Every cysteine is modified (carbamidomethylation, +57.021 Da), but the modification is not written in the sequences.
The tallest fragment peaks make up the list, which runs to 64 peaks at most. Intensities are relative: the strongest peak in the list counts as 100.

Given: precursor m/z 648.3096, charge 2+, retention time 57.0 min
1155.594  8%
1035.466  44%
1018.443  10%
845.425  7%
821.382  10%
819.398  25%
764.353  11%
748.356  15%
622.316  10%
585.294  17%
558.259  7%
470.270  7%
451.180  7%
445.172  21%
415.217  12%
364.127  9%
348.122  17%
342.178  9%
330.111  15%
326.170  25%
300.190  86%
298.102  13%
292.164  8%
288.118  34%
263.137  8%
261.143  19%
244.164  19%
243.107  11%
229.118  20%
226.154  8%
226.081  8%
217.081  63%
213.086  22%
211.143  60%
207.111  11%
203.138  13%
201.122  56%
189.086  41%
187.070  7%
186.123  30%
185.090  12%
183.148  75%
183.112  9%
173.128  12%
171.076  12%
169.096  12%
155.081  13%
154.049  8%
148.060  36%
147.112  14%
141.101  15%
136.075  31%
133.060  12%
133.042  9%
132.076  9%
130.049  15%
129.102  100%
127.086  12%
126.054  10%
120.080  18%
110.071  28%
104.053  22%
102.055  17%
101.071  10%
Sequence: SEAYKNAGVDIE (0.99)
Modified residues: none | Explained intensity: 27% | Bond coverage: 7 of 11 | Protein: Phosphoribosylformylglycinamidine cyclo-ligase (purM, P12043) | Taxon: Bacillus subtilis | Residues the ladder does not order: S1-E2, K5-A7, V9-D10
Peak identities: 148.060 (y1); 261.143 (y2); 845.425 (y8); 217.081 (b2); 288.118 (b3); 451.180 (b4); 764.353 (b7); 821.382 (b8); 1035.466 (b10); 130.049 (y1-H2O); 1018.443 (b10-NH3); 189.086 (a2); 243.107 (internal NAG); 342.178 (internal NAGV); 102.055 (Imm-E); 136.075 (Imm-Y)

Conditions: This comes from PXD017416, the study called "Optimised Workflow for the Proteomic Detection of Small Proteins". Source species: Bacillus subtilis subsp. subtilis str. 168. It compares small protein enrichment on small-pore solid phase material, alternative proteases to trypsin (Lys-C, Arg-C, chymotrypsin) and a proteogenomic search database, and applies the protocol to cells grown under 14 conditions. Experimental condition: strain: 168 trp+; material: cells (intracellular proteins); extract: Lys-C digest; method: Q Exactive, HCD. Digestion: trypsin. The experiment used HCD for fragmentation.